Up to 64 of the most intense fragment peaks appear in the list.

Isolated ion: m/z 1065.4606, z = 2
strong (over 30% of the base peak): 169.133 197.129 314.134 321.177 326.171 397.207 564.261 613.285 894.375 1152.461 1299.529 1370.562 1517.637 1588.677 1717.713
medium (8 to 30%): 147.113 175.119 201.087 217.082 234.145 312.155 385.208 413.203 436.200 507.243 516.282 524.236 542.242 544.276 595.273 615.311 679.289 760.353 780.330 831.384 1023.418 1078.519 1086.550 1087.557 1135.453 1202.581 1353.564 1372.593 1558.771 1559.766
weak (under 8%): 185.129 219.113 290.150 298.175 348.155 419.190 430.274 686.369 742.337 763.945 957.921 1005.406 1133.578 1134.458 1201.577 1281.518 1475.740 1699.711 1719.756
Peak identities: 147.11 [y1], 169.13 [int PV-28], 197.13 [int PV], 201.09 [int EA], 217.08 [b2], 219.11 [int AF], 234.15 [y2], 290.15 [int AFA], 312.16 [int DPV], 314.13 [b3], 321.18 [y3], 326.17 [int PVE], 348.16 [int EAF], 385.21 [a4], 397.21 [int PVEA], 413.20 [b4], 419.19 [int EAFA], 436.20 [y4], 507.24 [y5], 524.24 [b5-18], 542.24 [b5], 544.28 [int PVEAF], 564.26 [y6], 595.27 [b6-18], 613.29 [b6], 615.31 [int PVEAFA], 679.29 [y7], 742.34 [b7-18], 760.35 [b7], 780.33 [y8], 831.38 [b8], 894.38 [y9], 1005.41 [y10-18], 1023.42 [y10], 1134.46 [y11-18], 1135.45 [y11-17], 1152.46 [y11], 1281.52 [y12-18], 1299.53 [y12], 1370.56 [y13], 1517.64 [y14], 1588.68 [y15], 1699.71 [y16-18], 1717.71 [y16]
Peptide call: TDPVEAFAFEENTDGADSSK [0.99]
Mods: none | Molecular formula: C90H132N22O38 | Theoretical neutral mass: 2128.9073 Da | Error: -0.3 ppm | Matched intensity: 86% | Backbone bonds with an ion: 18 of 19 | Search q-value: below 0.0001 | Order not fixed by the main ion series: T1-D2

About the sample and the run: Enzyme used for proteolysis: trypsin. Instrument for these spectra: Q Exactive.